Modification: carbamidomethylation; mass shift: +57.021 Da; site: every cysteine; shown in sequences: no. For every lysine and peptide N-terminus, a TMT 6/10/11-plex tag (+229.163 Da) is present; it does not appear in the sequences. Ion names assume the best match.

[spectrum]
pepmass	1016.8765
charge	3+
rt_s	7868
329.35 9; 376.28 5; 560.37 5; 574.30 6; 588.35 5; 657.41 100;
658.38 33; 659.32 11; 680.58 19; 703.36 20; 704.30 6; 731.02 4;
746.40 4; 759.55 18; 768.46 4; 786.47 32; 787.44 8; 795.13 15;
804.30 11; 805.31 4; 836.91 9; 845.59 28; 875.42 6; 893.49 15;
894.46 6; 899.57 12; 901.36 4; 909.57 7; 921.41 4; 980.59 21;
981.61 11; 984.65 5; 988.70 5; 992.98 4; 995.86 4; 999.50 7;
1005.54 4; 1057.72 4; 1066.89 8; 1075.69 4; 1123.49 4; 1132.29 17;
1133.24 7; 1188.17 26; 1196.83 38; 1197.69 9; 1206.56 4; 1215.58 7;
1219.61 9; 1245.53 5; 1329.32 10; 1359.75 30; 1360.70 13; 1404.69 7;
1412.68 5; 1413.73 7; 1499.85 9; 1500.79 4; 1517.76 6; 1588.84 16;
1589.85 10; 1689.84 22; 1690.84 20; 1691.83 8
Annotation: y1 +K at 376.28 | y3 +PS at 560.37 | y4 +P at 657.41 | y4^2+ at 329.35 | y5 +E at 786.47 | y6 +I at 899.57 | y10 at 1359.75 | y10^2+ at 680.58 | y11^2+ +T at 731.02 | b4 at 588.35 | b6 +AS at 746.40 | b7 +F at 893.49 | b8 +S at 980.59 | b11 +PAA at 1219.61 | b13 +GQ at 1404.69 | b13^2+ at 703.36 | b14 +L at 1517.76 | b14^2+ at 759.55 | b15 +A at 1588.84 | b15^2+ at 795.13 | b16 +T at 1689.84 | b16^2+ at 845.59 | b20^2+ at 1075.69 | b21^2+ +I at 1132.29 | b22^2+ +E at 1196.83 | y5-H2O at 768.46 | b7-H2O at 875.42 | b14-H2O at 1499.85 | b19-H2O^2+ at 992.98 | b16-H2O^2+ or b16-NH3^2+ at 836.91 | y4 isotope at 658.38 | y5 isotope at 787.44 | b7 isotope at 894.46 | b8 isotope at 981.61 | y10 isotope at 1360.70 | b15 isotope at 1589.85 | b16 isotope at 1690.84
Best match: GAMVASFSPAAGQLATPESFIEPPSK - 0.99
Elemental formula: C132[13C]8H220N30[15N]2O41S
Calculated mass: 3047.6044 Da
Matched intensity: 76%
Protein's organism: Homo sapiens
Precursor neutral mass: 3047.608 Da

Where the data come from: Taxonomy: Homo sapiens. Conditions of this sample: fraction: 18. Proteolysis was carried out with trypsin. Instrument used: Orbitrap Fusion Lumos. Fragmentation used: CID. Expect fragment mass errors of up to 0.5 m/z.